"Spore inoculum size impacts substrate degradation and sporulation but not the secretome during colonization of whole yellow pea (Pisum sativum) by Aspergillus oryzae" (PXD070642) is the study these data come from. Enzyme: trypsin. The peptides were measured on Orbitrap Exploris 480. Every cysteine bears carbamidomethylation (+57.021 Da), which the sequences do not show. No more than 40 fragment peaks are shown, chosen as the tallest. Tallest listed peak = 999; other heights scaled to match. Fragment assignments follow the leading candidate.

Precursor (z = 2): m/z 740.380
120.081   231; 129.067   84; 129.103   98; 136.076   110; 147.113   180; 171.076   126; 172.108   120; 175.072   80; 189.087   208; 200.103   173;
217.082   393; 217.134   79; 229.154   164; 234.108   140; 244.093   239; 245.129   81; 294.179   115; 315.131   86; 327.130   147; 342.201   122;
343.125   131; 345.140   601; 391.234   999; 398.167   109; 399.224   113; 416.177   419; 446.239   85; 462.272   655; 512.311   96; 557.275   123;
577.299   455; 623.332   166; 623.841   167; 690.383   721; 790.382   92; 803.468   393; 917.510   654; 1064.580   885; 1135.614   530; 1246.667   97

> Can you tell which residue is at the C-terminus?
Lysine, i.e. K.

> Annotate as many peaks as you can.
147.113 is y1 +K | 294.179 is y2 +F | 391.234 is y3 +P | 462.272 is y4 +A | 577.299 is y5 +D | 690.383 is y6 +I | 803.468 is y7 +I | 917.510 is y8 +N | 1064.580 is y9 +F | 1135.614 is y10 +A | 217.082 is b2 +TD | 345.140 is b3 +Q | 416.177 is b4 +A | 790.382 is b7 +FNI | 129.103 is y1-H2O | 623.332 is y11-H2O++ | 327.130 is b3-H2O | 398.167 is b4-H2O | 189.087 is a2 | 172.108 is internal QA-CO | 200.103 is internal QA | 217.134 is internal PF-CO | 244.093 is internal DQ | 245.129 is internal PF | 315.131 is internal DQA | 342.201 is internal IID | 446.239 is internal AFNI | 120.081 is Imm-F

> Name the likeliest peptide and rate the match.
{"TDQAFNIIDAPFK": "secure"}